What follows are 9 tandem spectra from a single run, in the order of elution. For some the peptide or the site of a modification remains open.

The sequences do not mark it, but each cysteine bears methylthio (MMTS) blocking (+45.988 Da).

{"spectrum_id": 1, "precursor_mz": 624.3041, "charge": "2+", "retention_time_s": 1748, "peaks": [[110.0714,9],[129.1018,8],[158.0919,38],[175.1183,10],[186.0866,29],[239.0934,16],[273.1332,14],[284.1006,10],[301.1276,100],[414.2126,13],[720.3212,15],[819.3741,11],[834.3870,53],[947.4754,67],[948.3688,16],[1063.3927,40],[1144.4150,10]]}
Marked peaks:
y7: 834.39
y8: 947.48
b2: 301.13
b3: 414.21
y1-H2O: 129.10
a2: 273.13
imm H: 110.07
Candidate: YHIEEEGSRK
Confidence: 0.60
Competing matches: n/a

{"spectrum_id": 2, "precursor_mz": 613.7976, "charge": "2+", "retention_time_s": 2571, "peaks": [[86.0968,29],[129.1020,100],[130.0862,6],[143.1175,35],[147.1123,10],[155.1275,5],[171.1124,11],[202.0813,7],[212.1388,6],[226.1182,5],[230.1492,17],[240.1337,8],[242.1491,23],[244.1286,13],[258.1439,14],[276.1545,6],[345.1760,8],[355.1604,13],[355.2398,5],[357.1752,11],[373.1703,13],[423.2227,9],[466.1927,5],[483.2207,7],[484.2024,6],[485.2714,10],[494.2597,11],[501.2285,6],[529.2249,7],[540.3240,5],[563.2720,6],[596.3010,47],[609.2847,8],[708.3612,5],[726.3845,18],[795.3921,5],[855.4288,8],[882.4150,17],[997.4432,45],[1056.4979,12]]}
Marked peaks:
y1: 147.11
y2: 276.15
y3: 423.22
y4: 494.26
y5: 609.28
y7: 795.39
y8: 882.42
y9: 997.44
y10²⁺: 563.27
b2: 230.15
b3: 345.18
y1-H2O: 129.10
y1-NH3: 130.09
y2-H2O: 258.14
b2-H2O: 212.14
b5-H2O: 501.23
int(SVDA): 373.17
Candidate: TKDSSVDAFEK
Confidence: 0.99
Competing matches: n/a

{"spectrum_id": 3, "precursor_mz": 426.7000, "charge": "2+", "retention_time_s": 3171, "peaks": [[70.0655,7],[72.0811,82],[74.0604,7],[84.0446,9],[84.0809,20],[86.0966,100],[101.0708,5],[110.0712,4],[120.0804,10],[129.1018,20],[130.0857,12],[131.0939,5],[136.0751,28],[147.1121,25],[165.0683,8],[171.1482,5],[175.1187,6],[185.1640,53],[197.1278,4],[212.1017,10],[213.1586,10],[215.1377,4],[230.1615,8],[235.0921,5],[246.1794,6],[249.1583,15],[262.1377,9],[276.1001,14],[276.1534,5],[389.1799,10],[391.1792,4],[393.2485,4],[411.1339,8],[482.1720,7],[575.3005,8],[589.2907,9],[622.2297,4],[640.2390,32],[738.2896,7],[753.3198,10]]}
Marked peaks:
y1: 147.11
y2: 262.14
y3: 411.13
y4: 482.17
y6: 640.24
y7: 753.32
b2: 213.16
y1-H2O: 129.10
y1-NH3: 130.09
y6-H2O: 622.23
a2: 185.16
imm V: 72.08
imm T: 74.06
imm K-NH3: 84.08
imm L/I: 86.10
Candidate: VLGTACDK
Confidence: 0.99
Competing matches: n/a

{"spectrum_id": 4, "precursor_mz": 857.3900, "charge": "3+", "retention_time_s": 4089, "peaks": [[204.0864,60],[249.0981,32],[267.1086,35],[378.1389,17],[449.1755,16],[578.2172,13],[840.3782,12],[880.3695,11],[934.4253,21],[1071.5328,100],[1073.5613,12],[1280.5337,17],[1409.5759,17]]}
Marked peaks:
y8: 880.37
y12: 1280.53
y13: 1409.58
b2: 249.10
b3: 378.14
b4: 449.18
b5: 578.22
b8: 934.43
Candidate: [Gln->pyro-Glu]-QHEAEKEVKVEGEDVEMTDEGAK
Confidence: 0.90
Competing matches: n/a

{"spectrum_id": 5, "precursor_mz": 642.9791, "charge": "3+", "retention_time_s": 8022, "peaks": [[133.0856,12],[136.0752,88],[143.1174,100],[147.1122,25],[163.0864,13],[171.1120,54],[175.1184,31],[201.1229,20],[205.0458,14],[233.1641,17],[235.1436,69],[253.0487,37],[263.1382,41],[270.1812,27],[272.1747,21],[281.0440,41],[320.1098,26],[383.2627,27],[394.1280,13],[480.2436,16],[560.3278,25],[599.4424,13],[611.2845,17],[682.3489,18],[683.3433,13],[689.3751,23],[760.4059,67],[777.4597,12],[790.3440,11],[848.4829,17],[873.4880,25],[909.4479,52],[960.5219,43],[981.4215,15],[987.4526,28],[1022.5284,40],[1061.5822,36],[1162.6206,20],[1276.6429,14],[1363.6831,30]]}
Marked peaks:
y1: 175.12
y4: 560.33
y5: 689.38
y6: 760.41
y7: 873.49
y8: 960.52
y9: 1061.58
y10: 1162.62
y11: 1276.64
y12: 1363.68
y12²⁺: 682.35
b2: 171.11
b3: 320.11
a2: 143.12
int(LS): 201.12
int(CM-CO): 253.05
int(CM): 281.04
int(CML): 394.13
Candidate: AVCMLSNTTSIAEAWKR
Confidence: 0.99
Competing matches: n/a

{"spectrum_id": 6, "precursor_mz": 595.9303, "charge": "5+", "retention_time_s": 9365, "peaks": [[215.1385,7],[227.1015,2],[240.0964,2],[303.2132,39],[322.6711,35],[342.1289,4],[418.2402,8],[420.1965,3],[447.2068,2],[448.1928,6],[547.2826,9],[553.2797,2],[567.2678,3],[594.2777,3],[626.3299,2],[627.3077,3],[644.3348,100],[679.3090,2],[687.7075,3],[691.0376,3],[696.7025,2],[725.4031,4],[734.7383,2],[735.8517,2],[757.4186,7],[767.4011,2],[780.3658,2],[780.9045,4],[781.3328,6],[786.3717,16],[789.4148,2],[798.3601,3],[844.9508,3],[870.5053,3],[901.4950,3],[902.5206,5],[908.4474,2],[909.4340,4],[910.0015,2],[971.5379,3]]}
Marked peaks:
y2: 303.21
y3: 418.24
y4: 547.28
y5: 644.33
y5²⁺: 322.67
y6: 757.42
y7: 870.51
b6: 798.36
b13²⁺: 789.41
b15²⁺: 910.00
y5-H2O: 626.33
y5-NH3: 627.31
b2-NH3: 240.10
b4-H2O: 447.21
b4-NH3: 448.19
b5-H2O: 594.28
b6-NH3: 781.33
b7-H2O: 908.45
b7-NH3: 909.43
b9-NH3²⁺: 553.28
b13-NH3²⁺: 780.90
b14-NH3²⁺: 844.95
b15-NH3²⁺: 901.50
int(TL): 215.14
int(PE): 227.10
int(PED): 342.13
Candidate: QQAHFWKPVLNLDKLWTLIPEDKR
Confidence: 0.90
Competing matches: n/a

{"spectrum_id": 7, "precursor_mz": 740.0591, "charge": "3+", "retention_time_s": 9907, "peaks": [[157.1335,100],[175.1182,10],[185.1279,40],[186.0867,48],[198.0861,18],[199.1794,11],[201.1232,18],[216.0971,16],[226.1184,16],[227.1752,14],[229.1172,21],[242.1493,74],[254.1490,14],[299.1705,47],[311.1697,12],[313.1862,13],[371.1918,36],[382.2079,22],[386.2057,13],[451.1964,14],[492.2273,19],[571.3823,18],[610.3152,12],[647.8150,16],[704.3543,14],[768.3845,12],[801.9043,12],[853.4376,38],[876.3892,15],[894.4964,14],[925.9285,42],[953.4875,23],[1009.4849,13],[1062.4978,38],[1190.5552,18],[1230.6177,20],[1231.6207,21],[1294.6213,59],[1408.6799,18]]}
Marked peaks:
y4: 492.23
y8: 1009.48
y11: 1294.62
y11²⁺: 647.82
y12²⁺: 704.35
y15²⁺: 853.44
y17²⁺: 953.49
b2: 185.13
b3: 313.19
y11-CH4SO: 1230.62
b4-H2O: 382.21
a2: 157.13
int(IGQ): 299.17
int(QSIG): 386.21
y11-CH4SO isotope: 1231.62
Candidate: ALQSIGQLIGEVM[Oxidation]KELSEEK
Confidence: 0.90
Competing matches: n/a

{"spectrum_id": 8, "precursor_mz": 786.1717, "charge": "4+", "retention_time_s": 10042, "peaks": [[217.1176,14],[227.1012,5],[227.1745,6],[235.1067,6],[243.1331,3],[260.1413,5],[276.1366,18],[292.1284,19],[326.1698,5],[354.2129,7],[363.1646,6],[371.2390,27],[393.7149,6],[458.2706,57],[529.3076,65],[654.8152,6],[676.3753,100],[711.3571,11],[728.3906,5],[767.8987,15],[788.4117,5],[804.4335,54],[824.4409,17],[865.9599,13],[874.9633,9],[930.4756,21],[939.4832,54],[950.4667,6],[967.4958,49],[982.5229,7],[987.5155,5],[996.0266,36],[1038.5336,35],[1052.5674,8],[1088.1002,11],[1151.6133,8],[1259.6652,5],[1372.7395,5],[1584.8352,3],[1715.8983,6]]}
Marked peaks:
y3: 371.24
y4: 458.27
y5: 529.31
y6: 676.38
y7: 804.43
y8: 967.50
y9: 1038.53
y10: 1151.61
b2: 276.14
b11²⁺: 654.82
b12²⁺: 711.36
b13²⁺: 767.90
b14²⁺: 824.44
b15²⁺: 874.96
b16²⁺: 939.48
b17²⁺: 996.03
b18²⁺: 1052.57
y3-NH3: 354.21
y7-H2O²⁺: 393.71
y8-NH3: 950.47
b15-H2O²⁺: 865.96
b16-H2O²⁺: 930.48
b17-NH3²⁺: 987.52
int(PE): 227.10
int(IL): 227.17
int(AY): 235.11
int(EL): 243.13
int(YQ): 292.13
int(PEV): 326.17
int(AYQ): 363.16
Candidate: M[Oxidation]KPEVEQELAHILLTELLAYQFASPVR
Confidence: 0.99
Competing matches: n/a

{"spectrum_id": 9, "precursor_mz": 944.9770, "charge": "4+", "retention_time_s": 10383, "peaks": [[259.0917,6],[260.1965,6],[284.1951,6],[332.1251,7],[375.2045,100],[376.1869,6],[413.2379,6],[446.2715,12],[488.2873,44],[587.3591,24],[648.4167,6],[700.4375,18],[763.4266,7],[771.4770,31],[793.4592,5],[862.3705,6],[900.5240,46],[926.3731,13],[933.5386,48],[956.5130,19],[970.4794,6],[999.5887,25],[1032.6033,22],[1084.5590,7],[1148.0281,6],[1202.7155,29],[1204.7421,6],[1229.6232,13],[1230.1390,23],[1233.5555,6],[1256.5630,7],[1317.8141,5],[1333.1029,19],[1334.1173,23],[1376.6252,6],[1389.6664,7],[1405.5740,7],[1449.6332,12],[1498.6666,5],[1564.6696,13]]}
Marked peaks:
y3: 375.20
y4: 488.29
y5: 587.36
y6: 700.44
y7: 771.48
y8: 900.52
y9: 999.59
b3: 332.13
b24²⁺: 1333.10
b25²⁺: 1389.67
b12-H2O: 1376.63
int(EE): 259.09
int(AIV): 284.20
int(LVEA): 413.24
Candidate: AMEVDEKPTETYSDVGGLDKQIEELVEAIVLPMK
Confidence: 0.90
Competing matches: n/a

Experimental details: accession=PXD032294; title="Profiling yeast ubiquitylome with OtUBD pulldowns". Biological source: Saccharomyces cerevisiae. The sample: material: whole cell lysate, affinity pulldown eluate; medium: YPD; time: mid-exponential phase. Proteins were digested with trypsin. Run on Q Exactive.